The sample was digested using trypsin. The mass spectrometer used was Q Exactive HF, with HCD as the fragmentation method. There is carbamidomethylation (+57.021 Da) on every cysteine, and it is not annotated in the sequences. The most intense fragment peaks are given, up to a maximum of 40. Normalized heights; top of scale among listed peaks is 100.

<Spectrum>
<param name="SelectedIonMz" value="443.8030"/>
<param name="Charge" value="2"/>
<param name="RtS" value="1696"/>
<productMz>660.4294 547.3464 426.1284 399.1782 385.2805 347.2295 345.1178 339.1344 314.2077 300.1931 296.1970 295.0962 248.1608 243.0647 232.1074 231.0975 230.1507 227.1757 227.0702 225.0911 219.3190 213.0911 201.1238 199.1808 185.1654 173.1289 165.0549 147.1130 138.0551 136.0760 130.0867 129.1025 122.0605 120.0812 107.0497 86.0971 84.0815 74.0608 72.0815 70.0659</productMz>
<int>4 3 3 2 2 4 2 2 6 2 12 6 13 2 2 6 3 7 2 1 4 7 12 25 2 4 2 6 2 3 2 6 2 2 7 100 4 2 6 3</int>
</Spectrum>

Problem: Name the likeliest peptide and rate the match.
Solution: LLLSLVTK (0.99)

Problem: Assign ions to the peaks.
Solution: 147.1130 (y1), 248.1608 (y2), 347.2295 (y3), 547.3464 (y5), 660.4294 (y6), 227.1757 (b2), 129.1025 (y1-H2O), 130.0867 (y1-NH3), 230.1507 (y2-H2O), 199.1808 (a2), 173.1289 (internal LS-CO), 201.1238 (internal LS), 296.1970 (internal LLS-H2O), 300.1931 (internal SLV), 314.2077 (internal LLS), 72.0815 (Imm-V), 74.0608 (Imm-T), 84.0815 (Imm-K-NH3), 86.0971 (Imm-L/I)